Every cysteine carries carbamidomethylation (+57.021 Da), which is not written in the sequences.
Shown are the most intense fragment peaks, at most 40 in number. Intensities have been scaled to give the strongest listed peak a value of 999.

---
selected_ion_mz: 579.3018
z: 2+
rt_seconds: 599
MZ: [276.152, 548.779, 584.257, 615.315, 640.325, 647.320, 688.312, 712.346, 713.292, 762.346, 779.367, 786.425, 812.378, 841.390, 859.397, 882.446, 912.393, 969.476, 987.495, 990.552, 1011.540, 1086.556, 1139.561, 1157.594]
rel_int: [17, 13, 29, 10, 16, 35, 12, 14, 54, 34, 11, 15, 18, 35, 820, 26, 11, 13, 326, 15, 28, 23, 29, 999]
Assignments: 276.152 is y2, 647.320 is y5, 762.346 is y6, 859.397 is y7, 987.495 is y8, 1086.556 is y9, 640.325 is b6, 882.446 is b8, 841.390 is y7-H2O, 969.476 is y8-H2O, 1157.594 is p, 713.292 is PDELEE internal
Plausible peptides:
#1 AVKPDELEEK (high, 99%)
Modified residues: none | Elemental formula: C50H84N12O19 | Calculated monoisotopic mass: 1156.5976 Da | Matched intensity: 92% | Cleavages seen: 7 of 9 | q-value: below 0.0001 | From protein: Acetolactate synthase (PDIGIT_LOCUS13293, A0A9W4UTM7) | Organism: Periconia digitata | Measured neutral mass: 1156.589 Da | Order taken from the database: L7-E8, E9-K10

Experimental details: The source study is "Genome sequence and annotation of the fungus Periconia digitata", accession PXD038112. This sample is of Periconia digitata origin. The sample: strain: Y3 (CNCM I-4278); material: mycelium. Proteins were proteolysed with trypsin. The data come from timsTOF Pro.